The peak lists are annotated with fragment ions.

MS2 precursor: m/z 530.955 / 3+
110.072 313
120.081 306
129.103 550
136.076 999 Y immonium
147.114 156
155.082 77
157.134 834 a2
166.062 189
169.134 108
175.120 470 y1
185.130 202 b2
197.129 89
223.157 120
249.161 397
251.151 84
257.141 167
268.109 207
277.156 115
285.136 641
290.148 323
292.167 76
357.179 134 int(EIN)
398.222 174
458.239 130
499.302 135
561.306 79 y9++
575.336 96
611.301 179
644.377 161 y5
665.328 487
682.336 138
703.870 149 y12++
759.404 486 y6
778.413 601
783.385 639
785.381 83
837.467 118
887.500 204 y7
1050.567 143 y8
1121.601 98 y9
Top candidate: AIADVAYKN(deam)EINLR
Confidence: 98%
Other contenders: -
Mods: deamidation on N9
Chemical formula: C70H115N19O23
Backbone bonds with an ion: 7 of 13
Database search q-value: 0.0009
Precursor neutral mass: 1589.843 Da

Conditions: Protein cleavage by trypsin. The method of fragmentation was HCD.